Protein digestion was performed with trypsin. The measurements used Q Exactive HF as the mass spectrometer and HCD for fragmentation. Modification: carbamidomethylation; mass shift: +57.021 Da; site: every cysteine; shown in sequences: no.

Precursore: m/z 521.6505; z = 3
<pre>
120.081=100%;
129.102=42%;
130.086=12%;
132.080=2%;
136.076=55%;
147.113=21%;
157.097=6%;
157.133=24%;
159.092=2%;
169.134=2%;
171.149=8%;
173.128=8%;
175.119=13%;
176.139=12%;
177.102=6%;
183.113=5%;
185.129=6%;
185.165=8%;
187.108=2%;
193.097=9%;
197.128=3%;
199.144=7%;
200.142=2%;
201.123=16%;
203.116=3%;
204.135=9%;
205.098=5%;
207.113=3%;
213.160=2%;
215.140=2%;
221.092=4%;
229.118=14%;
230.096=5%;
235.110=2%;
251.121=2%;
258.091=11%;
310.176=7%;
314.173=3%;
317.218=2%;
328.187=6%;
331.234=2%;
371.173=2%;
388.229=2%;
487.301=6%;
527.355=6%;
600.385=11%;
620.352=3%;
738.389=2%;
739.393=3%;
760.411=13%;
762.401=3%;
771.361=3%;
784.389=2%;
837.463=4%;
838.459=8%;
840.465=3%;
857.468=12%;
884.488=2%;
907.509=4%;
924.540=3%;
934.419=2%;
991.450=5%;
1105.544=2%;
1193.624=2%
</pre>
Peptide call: LDVVVIPTNRPIAR
Posterior probability: 0.90
Modifications: none
Mass error: -0.5 ppm
Matched intensity: 11%
Interpreted peaks:
175.119,y1
201.123,a2
229.118,b2
310.176,b3-H2O
328.187,b3
907.509,y8-NH3
924.540,y8